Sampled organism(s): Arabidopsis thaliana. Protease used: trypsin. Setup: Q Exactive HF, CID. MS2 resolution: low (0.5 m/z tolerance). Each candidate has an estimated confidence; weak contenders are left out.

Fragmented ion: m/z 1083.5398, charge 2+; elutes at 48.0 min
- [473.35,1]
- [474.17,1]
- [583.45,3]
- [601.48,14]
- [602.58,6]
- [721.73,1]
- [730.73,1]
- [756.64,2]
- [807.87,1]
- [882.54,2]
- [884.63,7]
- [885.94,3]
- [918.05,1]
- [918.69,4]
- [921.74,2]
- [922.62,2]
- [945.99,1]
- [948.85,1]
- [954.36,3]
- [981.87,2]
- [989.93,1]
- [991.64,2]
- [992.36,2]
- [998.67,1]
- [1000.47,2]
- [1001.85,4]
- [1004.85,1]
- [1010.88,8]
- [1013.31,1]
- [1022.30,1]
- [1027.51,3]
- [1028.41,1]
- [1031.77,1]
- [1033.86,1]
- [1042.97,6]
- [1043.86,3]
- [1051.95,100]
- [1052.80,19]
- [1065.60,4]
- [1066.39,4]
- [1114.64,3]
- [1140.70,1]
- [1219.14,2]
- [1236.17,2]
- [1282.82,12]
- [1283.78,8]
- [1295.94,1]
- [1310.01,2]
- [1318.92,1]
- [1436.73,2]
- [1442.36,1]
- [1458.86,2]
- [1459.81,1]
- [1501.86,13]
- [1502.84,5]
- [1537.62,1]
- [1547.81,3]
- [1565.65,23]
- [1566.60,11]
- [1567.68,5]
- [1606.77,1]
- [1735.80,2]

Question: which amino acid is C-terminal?
Residue: lysine (K).

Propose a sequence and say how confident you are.
SPM[Oxidation]AGTFYRSPAPGEPPFIK (99%)

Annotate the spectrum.
y5-H2O = 583.45, y5 = 601.48, y5 isotope = 602.58, y8 = 884.63, b18++ = 954.36, b9 = 1027.51, b9 isotope = 1028.41, b10 = 1114.64, b12 = 1282.82, b12 isotope = 1283.78, b15-H2O = 1547.81, b15 = 1565.65, b15 isotope = 1566.60

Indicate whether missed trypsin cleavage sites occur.
Yes, 1; the enzyme did not cut after R9.

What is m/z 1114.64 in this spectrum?
m/z 1114.64 corresponds to b10, i.e. the first 10 residues (SPMAGTFYRS), charge 1+.

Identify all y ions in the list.
y5 and y8.